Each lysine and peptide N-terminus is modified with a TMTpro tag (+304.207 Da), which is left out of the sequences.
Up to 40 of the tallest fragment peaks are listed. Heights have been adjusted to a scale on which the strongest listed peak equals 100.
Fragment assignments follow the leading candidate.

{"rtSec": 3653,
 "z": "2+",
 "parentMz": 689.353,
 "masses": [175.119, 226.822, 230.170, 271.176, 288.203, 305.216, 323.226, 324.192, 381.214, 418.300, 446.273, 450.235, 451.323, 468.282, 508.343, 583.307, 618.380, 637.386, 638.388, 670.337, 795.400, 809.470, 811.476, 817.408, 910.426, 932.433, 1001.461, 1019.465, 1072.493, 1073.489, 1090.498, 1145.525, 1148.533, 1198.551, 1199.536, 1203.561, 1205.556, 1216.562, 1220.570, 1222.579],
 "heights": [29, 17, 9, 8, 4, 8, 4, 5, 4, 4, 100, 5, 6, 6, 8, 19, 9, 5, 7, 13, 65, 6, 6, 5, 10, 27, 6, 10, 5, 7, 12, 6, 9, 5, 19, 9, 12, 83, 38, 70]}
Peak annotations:
175.119	y1
288.203	y2
446.273	y4
795.400	y7
910.426	y8
468.282	b1
583.307	b2
670.337	b3
817.408	b4
932.433	b5
1019.465	b6
1090.498	b7
271.176	y2-NH3
1001.461	b6-H2O
1072.493	b7-H2O
305.216	intact tag
Rank 1: YDSFDSALR (99%)
Mods: only the fixed ones
Chemical formula: C55[13C]7H93N13[15N]2O20
Monoisotopic mass: 1376.6897 Da
Explained intensity: 48%
Cleavages seen: 8 of 8
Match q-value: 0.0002
Neutral mass: 1376.691 Da
Stretches of unproven order: none

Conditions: Digested with trypsin. Instrument used: Orbitrap Fusion Lumos.